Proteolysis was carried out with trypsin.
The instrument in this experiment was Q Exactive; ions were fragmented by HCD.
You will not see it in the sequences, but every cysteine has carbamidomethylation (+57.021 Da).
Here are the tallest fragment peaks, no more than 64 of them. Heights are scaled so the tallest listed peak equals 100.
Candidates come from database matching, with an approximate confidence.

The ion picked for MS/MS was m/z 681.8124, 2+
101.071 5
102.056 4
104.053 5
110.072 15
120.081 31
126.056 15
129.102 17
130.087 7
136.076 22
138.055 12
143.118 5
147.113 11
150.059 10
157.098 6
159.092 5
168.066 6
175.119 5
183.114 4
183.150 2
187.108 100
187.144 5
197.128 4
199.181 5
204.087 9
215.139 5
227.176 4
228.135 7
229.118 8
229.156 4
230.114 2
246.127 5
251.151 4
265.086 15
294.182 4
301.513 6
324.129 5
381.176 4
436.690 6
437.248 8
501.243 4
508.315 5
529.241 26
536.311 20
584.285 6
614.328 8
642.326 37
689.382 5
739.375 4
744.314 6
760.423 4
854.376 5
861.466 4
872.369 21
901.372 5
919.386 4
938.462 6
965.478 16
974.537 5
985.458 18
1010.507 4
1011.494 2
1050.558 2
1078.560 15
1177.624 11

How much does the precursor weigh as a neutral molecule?
The neutral mass is 1361.610 Da, from (m/z − 1.00728) × 2.

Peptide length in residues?
Peptide length = 11 residues.

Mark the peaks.
y1 at 150.059; y2 at 265.086; b3 at 324.129; b5 at 584.285; b6 at 744.314; b7 at 872.369; b7²⁺ at 436.690; b8 at 985.458; a1 at 102.056; Imm-Q at 101.071; Imm-M at 104.053; Imm-H at 110.072; Imm-F at 120.081

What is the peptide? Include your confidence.
EGHLFCQLLDM
Match probability: 0.99

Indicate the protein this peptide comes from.
RNA helicase aquarius isoform X1 (aqr, A0AC58HMG0, Danio rerio), residues 297 to 307 (not unique: other genes encoding it, 1).

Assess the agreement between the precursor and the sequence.
m/z calculated: 681.8127. Resulting error: -0.4 ppm.

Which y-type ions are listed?
y1 and y2.